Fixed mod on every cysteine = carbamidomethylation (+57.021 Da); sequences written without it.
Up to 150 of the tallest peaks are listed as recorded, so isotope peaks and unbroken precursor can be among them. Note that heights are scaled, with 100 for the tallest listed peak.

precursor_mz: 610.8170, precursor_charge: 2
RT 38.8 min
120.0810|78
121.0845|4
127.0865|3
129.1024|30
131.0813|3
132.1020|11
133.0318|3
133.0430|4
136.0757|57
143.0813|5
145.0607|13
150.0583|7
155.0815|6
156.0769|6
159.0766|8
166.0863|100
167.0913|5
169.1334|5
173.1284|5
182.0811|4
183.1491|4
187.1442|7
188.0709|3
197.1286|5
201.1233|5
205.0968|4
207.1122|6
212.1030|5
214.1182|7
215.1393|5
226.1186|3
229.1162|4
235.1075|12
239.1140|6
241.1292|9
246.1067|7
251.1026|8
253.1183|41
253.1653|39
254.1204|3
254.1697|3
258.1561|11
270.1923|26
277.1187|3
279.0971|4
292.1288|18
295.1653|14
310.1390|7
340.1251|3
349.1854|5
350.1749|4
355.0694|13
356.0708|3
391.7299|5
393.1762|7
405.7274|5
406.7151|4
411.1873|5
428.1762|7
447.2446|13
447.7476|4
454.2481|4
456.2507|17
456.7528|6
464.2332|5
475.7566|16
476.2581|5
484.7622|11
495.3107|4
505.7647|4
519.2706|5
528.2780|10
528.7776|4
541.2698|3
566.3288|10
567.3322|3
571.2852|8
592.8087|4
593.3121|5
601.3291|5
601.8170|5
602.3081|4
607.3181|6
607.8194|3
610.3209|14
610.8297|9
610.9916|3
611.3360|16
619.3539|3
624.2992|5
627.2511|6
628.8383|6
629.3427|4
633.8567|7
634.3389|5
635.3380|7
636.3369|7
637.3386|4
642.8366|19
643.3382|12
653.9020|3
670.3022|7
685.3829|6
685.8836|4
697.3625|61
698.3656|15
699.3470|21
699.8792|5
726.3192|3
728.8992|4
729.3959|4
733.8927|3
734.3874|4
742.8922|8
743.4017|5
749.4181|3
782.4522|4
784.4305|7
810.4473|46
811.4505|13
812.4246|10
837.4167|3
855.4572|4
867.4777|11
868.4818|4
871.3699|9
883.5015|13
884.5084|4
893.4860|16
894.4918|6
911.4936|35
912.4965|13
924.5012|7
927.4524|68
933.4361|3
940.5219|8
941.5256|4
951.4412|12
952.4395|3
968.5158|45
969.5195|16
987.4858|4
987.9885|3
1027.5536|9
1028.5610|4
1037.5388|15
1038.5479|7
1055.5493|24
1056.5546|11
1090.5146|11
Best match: LRPGASDLTGSF, probability 0.99
Modified residues: none | Elemental formula: C53H85N15O18 | Calculated monoisotopic mass: 1219.6197 Da | Share of listed intensity explained: 59% | Bond coverage: 6 of 11 | Protein's organism: Homo sapiens | Neutral mass: 1219.619 Da
Peak labels: 166.0863 y(1), 253.1183 y(2), 310.1390 y(3), 411.1873 y(4), 951.4412 y(10), 270.1923 b(2), 697.3625 b(7), 349.1854 b(7)^2, 810.4473 b(8), 405.7274 b(8)^2, 911.4936 b(9), 456.2507 b(9)^2, 968.5158 b(10), 484.7622 b(10)^2, 1055.5493 b(11), 528.2780 b(11)^2, 235.1075 y(2)-H2O, 292.1288 y(3)-H2O, 393.1762 y(4)-H2O, 933.4361 y(10)-H2O, 1090.5146 y(11)-NH3, 253.1653 b(2)-NH3, 893.4860 b(9)-H2O, 447.2446 b(9)-H2O^2, 475.7566 b(10)-H2O^2, 1037.5388 b(11)-H2O, 519.2706 b(11)-H2O^2, 782.4522 a(8), 883.5015 a(9), 940.5219 a(10), 1027.5536 a(11), 601.8170 p-H2O^2, 602.3081 p-NH3^2, 127.0865 int PG-CO, 131.0813 int AS-CO, 145.0607 int GS, 155.0815 int PG, 159.0766 int AS, 187.1442 int LT-CO, 197.1286 int LT-H2O, 201.1233 int DL-CO, 215.1393 int LT, 226.1186 int PGA, 229.1162 int DL, 246.1067 int TGS, 428.1762 int PGASD, 120.0810 imm(F), 121.0845 imm(F) M+1, 167.0913 y(1) M+1, 254.1204 y(2) M+1, 254.1697 b(2)-NH3 M+1, 447.7476 b(9)-H2O^2 M+1, 456.7528 b(9)^2 M+1, 476.2581 b(10)-H2O^2 M+1, 528.7776 b(11)^2 M+1, 698.3656 b(7) M+1, 811.4505 b(8) M+1, 884.5084 a(9) M+1, 894.4918 b(9)-H2O M+1, 912.4965 b(9) M+1, 941.5256 a(10) M+1, 952.4395 y(10) M+1, 969.5195 b(10) M+1, 1028.5610 a(11) M+1, 1038.5479 b(11)-H2O M+1, 1056.5546 b(11) M+1

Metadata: Origin (species): Homo sapiens. Anti-HA immunoprecipitation from HEK 293T cells; S-trap digestion with chymotrypsin, reduction and alkylation, Oasis HLB cleanup; nanoAcquity nanoLC on Q Exactive Plus, DDA Top10; Proteome Discoverer search for arginine methylation. Proteins were cut into peptides with chymotrypsin. MS/MS fragmentation: HCD.